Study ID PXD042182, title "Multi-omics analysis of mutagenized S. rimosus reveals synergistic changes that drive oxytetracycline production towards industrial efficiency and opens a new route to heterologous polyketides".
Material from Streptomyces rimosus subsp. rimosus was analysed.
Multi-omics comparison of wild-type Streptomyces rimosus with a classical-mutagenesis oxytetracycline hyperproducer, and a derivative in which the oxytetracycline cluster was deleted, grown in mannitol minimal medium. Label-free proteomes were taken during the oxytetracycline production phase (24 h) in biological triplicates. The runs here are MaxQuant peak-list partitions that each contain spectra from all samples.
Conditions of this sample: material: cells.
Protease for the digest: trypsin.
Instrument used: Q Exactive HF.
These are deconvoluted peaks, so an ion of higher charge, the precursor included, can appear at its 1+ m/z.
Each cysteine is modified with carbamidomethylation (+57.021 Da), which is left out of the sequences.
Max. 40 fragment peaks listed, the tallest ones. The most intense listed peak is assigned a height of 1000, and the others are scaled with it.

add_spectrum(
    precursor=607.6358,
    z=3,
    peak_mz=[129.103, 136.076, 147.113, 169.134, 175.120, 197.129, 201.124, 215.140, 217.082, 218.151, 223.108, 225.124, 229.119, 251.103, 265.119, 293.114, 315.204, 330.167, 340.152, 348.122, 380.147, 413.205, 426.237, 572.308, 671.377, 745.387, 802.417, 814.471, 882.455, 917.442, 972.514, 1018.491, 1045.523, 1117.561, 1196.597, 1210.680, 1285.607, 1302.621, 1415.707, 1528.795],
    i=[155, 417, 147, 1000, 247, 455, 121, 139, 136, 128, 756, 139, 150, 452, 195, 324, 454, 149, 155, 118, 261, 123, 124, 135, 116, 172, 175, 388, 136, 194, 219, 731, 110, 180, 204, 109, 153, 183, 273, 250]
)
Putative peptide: YEIIQEYPGPDANRR
Reliability: 90%
Also possible: n/a
Modifications: none; Molecular formula: C80H121N23O26; Calculated mass: 1819.8853 Da; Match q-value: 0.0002; Protein's organism: Streptomyces rimosus; Residues whose order the peaks leave open: Y1-E2, Q5-E6, P8-R14
Peak identities: 175.120 = y1 | 882.455 = y8 | 1045.523 = y9 | 1302.621 = y11 | 1415.707 = y12 | 1528.795 = y13 | 293.114 = b2 | 1285.607 = y11-NH3 | 1018.491 = b8-H2O | 265.119 = a2 | 136.076 = imm. Y